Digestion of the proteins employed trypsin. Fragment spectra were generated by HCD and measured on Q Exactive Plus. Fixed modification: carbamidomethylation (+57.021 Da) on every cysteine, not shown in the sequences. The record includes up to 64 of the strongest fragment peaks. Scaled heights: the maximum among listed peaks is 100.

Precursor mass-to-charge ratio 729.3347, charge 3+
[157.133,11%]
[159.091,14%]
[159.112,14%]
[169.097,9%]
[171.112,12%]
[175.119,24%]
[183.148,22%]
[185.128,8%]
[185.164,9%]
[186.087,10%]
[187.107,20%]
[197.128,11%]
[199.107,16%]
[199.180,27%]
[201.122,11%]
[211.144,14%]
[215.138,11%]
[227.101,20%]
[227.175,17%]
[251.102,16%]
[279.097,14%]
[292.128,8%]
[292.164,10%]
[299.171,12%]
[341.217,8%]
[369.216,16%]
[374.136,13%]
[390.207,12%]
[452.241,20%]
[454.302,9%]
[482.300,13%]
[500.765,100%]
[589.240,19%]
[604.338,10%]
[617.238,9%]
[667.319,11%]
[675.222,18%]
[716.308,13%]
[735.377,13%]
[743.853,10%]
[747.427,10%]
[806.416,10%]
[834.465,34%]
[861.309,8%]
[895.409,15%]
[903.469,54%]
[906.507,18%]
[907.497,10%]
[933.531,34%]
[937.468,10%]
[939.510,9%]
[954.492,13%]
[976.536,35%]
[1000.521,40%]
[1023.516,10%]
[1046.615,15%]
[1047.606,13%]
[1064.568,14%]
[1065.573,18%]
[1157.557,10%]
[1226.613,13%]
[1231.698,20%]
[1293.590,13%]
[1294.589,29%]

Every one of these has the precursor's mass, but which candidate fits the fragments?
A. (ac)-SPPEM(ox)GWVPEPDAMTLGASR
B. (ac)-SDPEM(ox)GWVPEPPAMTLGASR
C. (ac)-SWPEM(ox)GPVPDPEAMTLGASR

Select B ((ac)-SDPEM(ox)GWVPEPPAMTLGASR). Matched b and y ions stand at 6 for A, 12 for B and 5 for C.

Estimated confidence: 0.99
Peak identities: 500.765 (y10(2+)), 903.469 (y9), 1000.521 (y10), 175.119 (y1), 452.241 (y9(2+)), 675.222 (b6), 159.091 (immonium W), 1226.613 (y12), 716.308 (int. PEM(ox)GWV), 374.136 (int. PEM(ox)), 735.377 (y7), 390.207 (y4), 604.338 (y6), 806.416 (y8), 617.238 (int. PEM(ox)GW), 861.309 (b7)